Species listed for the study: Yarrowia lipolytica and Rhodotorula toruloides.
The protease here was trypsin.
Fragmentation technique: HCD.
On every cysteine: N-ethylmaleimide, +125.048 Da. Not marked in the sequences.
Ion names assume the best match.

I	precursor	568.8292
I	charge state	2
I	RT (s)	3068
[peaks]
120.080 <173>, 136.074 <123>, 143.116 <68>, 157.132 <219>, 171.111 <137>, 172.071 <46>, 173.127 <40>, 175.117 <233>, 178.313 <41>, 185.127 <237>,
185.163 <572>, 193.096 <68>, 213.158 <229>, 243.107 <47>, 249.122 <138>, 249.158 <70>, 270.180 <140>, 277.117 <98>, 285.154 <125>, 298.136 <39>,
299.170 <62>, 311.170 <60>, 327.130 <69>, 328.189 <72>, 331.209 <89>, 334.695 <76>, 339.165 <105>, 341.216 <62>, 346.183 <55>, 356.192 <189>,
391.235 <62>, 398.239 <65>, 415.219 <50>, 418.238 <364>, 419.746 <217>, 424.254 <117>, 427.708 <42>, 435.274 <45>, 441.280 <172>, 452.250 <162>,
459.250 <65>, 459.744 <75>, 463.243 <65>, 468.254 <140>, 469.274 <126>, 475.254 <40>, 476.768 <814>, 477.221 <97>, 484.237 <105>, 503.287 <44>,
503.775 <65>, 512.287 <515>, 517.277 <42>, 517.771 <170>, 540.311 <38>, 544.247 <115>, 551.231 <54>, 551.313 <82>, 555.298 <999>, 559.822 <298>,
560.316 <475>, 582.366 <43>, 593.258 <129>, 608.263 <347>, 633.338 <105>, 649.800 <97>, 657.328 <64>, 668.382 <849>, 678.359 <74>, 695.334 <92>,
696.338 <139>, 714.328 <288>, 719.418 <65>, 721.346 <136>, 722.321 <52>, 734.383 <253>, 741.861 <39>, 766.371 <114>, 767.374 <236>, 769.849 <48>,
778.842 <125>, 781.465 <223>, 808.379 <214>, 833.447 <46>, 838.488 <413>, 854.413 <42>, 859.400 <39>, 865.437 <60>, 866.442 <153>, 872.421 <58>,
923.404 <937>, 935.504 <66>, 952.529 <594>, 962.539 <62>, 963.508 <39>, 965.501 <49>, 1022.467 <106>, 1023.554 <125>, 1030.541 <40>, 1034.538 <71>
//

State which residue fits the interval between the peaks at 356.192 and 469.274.
The gap amounts to 113.082; the matching residue is leucine or isoleucine (L/I) at residue mass 113.084.

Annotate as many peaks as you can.
555.298 -> y5+ | 668.382 -> y6+ | 476.768 -> y9++ | 952.529 -> y9+ | 512.287 -> y10++ | 560.316 -> precursor-NH3++ | 838.488 -> y8+ | 418.238 -> y4+ | 559.822 -> precursor-H2O++ | 185.127 -> b2+ | 175.117 -> y1+ | 781.465 -> y7+ | 157.132 -> a2+ | 419.746 -> y8++ | 356.192 -> b4+ | 441.280 -> a5+ | 452.250 -> b5-NH3+ | 468.254 -> y9-NH3++ | 171.111 -> internal GL | 469.274 -> b5+ | 285.154 -> internal NGL | 339.165 -> b4-NH3+ | 331.209 -> y3+ | 334.695 -> y6++ | 143.116 -> internal GL-CO | 935.504 -> y9-NH3+ | 503.775 -> y10-NH3++ | 719.418 -> b7+ | 398.239 -> internal NGLI | 962.539 -> b10+ | 299.170 -> b3+ | 391.235 -> y7++ | 243.107 -> internal ANG | 172.071 -> internal NG | 503.287 -> y10-H2O++

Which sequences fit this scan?
LANGLIHSGVR (confidence 99%)